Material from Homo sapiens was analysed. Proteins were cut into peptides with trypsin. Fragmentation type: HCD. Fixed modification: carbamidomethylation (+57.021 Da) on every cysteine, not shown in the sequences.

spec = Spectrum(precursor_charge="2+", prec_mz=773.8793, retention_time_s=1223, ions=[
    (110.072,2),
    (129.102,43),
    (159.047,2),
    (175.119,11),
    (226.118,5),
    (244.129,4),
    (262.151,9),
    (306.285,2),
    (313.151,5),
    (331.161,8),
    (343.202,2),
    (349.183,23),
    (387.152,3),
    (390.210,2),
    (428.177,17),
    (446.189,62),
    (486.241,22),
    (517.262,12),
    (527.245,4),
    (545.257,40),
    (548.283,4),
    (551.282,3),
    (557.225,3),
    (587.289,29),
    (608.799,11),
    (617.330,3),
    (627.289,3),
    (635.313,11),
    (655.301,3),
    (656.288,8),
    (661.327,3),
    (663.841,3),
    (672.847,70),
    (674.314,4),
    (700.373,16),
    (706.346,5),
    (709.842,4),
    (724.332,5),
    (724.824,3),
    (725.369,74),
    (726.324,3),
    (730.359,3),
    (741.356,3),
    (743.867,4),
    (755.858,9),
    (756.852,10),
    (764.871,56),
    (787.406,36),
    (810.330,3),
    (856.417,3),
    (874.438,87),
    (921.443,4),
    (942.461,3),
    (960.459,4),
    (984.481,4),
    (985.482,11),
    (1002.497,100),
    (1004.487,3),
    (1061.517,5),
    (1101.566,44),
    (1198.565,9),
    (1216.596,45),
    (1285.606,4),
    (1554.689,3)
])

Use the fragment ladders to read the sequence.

The precursor appears at m/z 773.8793 with charge 2+; its neutral mass is 1545.744 Da.

From the C-terminus, the y series, with water plus one proton (19.018) as its origin:
y1 175.119: +156.101 = R
y2 262.151: +87.032 = S
y3 349.183: +87.032 = S
y4 486.241: +137.058 = H
y5 587.289: +101.048 = T
y6 700.373: +113.084 = L/I
y7 787.406: +87.033 = S
y8 874.438: +87.032 = S
y9 1002.497: +128.059 = Q
y10 1101.566: +99.069 = V
y11 1216.596: +115.030 = D
Beyond the last y ion, up to the whole peptide (MH+): 330.16 = an unassigned stretch

The b series is read from the N-terminus and starts from a proton (1.007):
b ion 331.161: +330.154 = an unassigned stretch
b ion 446.189: +115.028 = D
b ion 545.257: +99.068 = V
b ion 960.459: +415.202 = an unassigned stretch
b ion 1061.517: +101.058 = T
b ion 1198.565: +137.048 = H
b ion 1285.606: +87.041 = S
MH+ less water exceeds the last b ion by 243.13, corresponding to perhaps D + K, or R + S (order unknown)

Combined: <330.154>DVQSSLTHSSR. These steps give only the mass of each gap. I and L are not distinguished.

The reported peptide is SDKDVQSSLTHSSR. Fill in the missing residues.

330.154 Da is SDK, whose residues add up to 330.154.
The whole peptide comes to 1545.738 Da, against 1545.744 measured.

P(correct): 99%
Annotated peaks: imm. H 110.072; y1 175.119; DK internal 244.129; y2 262.151; b3-H2O 313.151; b3 331.161; y3 349.183; b4-H2O 428.177; b4 446.189; y4 486.241; a5 517.262; b5-H2O 527.245; b5 545.257; y10(2+) 551.282; y5 587.289; y11(2+) 608.799; b6-H2O 655.301; b6-NH3 656.288; y12-H2O(2+) 663.841; y12(2+) 672.847; y6 700.373; y13(2+) 730.359; p-H2O(2+) 764.871; y7 787.406; y8 874.438; b9-H2O 942.461; b9 960.459; y9-H2O 984.481; y9 1002.497; b10 1061.517; y10 1101.566; b11 1198.565; y11 1216.596; b12 1285.606